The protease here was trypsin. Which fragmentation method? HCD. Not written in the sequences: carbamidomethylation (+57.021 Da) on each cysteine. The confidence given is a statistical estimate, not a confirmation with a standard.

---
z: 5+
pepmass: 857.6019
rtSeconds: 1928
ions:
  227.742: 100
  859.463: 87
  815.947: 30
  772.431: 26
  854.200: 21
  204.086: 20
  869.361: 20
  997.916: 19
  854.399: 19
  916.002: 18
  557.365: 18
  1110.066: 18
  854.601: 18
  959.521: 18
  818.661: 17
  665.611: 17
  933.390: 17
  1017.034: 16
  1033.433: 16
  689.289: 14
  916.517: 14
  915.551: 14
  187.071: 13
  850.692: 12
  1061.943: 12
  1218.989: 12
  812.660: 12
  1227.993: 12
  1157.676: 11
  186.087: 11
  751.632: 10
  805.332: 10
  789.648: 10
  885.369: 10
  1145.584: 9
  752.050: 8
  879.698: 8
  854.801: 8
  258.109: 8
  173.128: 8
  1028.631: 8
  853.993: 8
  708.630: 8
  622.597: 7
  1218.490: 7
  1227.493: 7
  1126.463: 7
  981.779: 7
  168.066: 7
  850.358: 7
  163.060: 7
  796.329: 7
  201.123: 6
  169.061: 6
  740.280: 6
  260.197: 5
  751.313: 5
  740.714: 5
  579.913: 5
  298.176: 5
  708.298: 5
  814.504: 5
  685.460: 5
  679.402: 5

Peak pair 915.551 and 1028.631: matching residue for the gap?
The spacing comes out at 113.080. That corresponds to leucine or isoleucine (L/I), residue mass 113.084.

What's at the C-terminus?
Lysine, written K.

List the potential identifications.
GQDNQDSFHHENSLQQEAGEDSLSSGETVELTEKPTVLK [99%]

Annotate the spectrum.
169.06 b2-NH3 | 173.13 int(SL-CO) | 186.09 b2 | 187.07 int(GE) | 201.12 int(SL) | 258.11 int(QE) | 260.20 y2 | 298.18 int(PTV) | 557.37 y5 | 579.91 b15+++ | 622.60 b16+++ | 665.61 b17+++ | 679.40 y12++ | 685.46 y6 | 689.29 b18+++ | 708.30 b19+++ | 708.63 b19+++ isotope | 740.28 b13-NH3++ | 751.31 b20+++ | 772.43 y14++ | 789.65 b21+++ | 796.33 b14-H2O++ | 805.33 b14++ | 814.50 y7 | 815.95 y15++ | 818.66 b22+++ | 853.99 precursor-H2O^5 | 854.20 precursor-NH3^5 | 854.40 precursor-NH3^5 isotope | 854.60 precursor-NH3^5 2nd isotope | 854.80 precursor-NH3^5 3rd isotope | 859.46 y16++ | 869.36 b15++ | 885.37 b24+++ | 915.55 y8 | 916.00 y17++ | 933.39 b16++ | 959.52 y18++ | 997.92 b17++ | 1017.03 y19++ | 1028.63 y9 | 1033.43 b18++ | 1061.94 b19++ | 1110.07 y21++ | 1126.46 b20++ | 1145.58 y22++ | 1157.68 y10 | 1218.49 b22-H2O++ | 1218.99 b22-NH3++ | 1227.49 b22++ | 1227.99 b22++ isotope

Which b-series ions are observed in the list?
b2, b14, b15, b16, b17, b18, b19, b20, b21, b22 and b24.

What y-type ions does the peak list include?
y2, y5, y6, y7, y8, y9, y10, y12, y14, y15, y16, y17, y18, y19, y21 and y22.

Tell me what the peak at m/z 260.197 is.
The peak at m/z 260.197 is y2: the last 2 residues (LK), charge 1+.